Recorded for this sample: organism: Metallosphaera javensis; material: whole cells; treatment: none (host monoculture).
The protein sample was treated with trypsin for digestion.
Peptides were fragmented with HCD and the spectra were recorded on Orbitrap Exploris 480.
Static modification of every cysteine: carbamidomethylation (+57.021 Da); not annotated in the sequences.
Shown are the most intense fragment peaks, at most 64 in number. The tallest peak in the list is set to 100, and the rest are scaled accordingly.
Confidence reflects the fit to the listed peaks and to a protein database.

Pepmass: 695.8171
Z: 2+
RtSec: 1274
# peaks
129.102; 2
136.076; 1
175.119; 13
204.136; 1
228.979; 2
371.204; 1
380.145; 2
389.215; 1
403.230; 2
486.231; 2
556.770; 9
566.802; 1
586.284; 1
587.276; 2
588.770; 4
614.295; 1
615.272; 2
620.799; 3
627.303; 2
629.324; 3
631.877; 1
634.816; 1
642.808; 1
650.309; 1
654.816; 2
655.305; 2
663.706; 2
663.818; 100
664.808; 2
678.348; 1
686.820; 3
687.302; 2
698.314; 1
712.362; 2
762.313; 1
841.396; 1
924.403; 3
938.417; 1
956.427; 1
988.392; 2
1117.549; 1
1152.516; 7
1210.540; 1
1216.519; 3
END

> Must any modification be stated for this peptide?
Yes. What should be reported: oxidation on M6.

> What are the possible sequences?
VDRDEM[Oxidation]PELDR
Estimated confidence: high
Also possible: -

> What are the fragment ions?
175.119 -> y(1) +R, 403.230 -> y(3) +LD, 629.324 -> y(5) +PE, 588.770 -> y(9)(2+), 371.204 -> b(3) +VDR, 486.231 -> b(4) +D, 615.272 -> b(5) +E, 762.313 -> b(6) +M[Oxidation], 1216.519 -> b(10), 712.362 -> y(6)-CH4SO, 956.427 -> y(8)-CH4SO, 556.770 -> y(9)-CH4SO(2+), 698.314 -> b(6)-CH4SO, 924.403 -> b(8)-CH4SO, 1152.516 -> b(10)-CH4SO, 587.276 -> a(5), 663.818 -> precursor-CH4SO(2+), 686.820 -> precursor-H2O(2+), 687.302 -> precursor-NH3(2+)

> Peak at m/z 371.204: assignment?
m/z: 371.204 | Ion: b(3) | Description: the first 3 residues (VDR), charge 1+